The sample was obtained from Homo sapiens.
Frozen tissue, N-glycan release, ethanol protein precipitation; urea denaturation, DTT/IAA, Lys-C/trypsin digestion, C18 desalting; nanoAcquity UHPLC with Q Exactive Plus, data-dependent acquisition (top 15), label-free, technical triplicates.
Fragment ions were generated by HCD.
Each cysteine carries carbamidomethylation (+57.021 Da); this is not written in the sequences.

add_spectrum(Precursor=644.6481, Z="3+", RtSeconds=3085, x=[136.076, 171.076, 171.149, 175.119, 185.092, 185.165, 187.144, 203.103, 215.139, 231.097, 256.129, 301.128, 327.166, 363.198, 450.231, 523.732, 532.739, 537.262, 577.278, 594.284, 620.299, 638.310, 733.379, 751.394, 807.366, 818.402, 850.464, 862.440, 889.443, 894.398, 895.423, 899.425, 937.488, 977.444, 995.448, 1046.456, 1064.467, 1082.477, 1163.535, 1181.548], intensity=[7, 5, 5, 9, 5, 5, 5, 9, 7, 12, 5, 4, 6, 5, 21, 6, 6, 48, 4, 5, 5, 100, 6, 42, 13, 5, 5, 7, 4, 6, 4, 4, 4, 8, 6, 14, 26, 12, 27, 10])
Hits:
1. TELYHYSTSVITSSSTR, 0.99
Elemental formula: C83H130N22O31; Precursor error: -2.5 ppm; Explained intensity: 84%; Bonds covered: 11 of 16; Species: Homo sapiens; Order not shown by the fragments: T1-E2, L3-Y6, S15-T16
Peak identities: y1 175.119, y3 363.198, y4 450.231, y5 537.262, y6 638.310, y7 751.394, y8 850.464, y9 937.488, b2 231.097, b6 807.366, b7 894.398, b8 995.448, b9 1082.477, b10 1181.548, y6-H2O 620.299, y7-H2O 733.379, b8-H2O 977.444, b9-H2O 1064.467, b9-H2O(2+) 532.739, b10-H2O 1163.535, a2 203.103, int IT-CO 187.144, int IT 215.139, int YH 301.128, int LYHY 577.278, Y immonium 136.076